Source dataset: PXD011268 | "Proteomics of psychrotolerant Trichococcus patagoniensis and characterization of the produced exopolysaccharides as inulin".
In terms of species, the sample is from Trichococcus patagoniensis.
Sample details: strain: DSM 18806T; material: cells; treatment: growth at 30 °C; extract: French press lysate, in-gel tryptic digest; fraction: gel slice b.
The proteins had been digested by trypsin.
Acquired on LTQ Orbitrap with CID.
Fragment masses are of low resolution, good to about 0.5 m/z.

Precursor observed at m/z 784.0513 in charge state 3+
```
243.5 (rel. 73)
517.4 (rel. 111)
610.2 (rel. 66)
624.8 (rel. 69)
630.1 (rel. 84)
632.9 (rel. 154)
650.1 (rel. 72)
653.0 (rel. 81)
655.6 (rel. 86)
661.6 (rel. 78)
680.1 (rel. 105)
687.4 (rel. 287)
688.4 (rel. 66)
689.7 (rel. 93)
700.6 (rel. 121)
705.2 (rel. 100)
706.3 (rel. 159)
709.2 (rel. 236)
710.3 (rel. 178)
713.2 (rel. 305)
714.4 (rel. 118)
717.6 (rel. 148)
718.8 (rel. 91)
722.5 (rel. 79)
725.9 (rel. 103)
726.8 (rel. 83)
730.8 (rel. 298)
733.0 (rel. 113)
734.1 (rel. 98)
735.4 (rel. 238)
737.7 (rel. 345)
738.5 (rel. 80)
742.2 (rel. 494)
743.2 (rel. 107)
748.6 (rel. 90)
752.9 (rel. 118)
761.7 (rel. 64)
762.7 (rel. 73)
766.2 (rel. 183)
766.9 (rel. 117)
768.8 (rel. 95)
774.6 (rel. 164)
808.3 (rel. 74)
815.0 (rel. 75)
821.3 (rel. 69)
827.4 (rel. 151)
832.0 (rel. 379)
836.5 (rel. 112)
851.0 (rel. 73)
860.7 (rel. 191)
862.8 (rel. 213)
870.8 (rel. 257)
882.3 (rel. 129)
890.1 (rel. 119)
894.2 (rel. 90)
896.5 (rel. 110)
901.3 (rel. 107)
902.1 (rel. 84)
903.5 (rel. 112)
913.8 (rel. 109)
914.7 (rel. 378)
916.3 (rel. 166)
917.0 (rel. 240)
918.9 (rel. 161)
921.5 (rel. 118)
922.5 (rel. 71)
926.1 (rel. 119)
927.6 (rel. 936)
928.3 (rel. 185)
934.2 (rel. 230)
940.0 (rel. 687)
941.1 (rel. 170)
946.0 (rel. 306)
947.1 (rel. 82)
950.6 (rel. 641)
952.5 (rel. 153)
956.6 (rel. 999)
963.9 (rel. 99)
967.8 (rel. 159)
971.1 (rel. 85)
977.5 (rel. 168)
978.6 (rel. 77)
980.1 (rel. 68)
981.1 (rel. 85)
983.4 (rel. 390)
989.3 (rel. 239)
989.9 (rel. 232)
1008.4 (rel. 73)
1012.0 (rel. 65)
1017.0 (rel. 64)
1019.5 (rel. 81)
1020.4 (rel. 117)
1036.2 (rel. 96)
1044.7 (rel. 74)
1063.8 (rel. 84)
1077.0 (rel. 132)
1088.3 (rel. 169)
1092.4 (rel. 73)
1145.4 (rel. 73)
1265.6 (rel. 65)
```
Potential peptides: {"MFNETNQAADLSDILGIENVR": "highly likely, 90%"}
PTMs: none
Theoretical neutral mass: 2349.1271 Da
Mass error: +2.1 ppm
Matched intensity: 8%
Bond coverage: 3 of 20
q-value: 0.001
Source protein: asparagine synthase (glutamine-hydrolyzing) (C8U37_106129, A0A2T5IMF6)
Position in protein: 292-312
Species: Trichococcus patagoniensis
Observed mass: 2349.132 Da
Order taken from the database: M1-E4, T5-L15, G16-I17, E18-R21
Peak labels:
  517.4 y4
  687.4 y6
  914.7 y17(2+)
  832.0 b15(2+)
  896.5 y8-17
  688.4 y6+i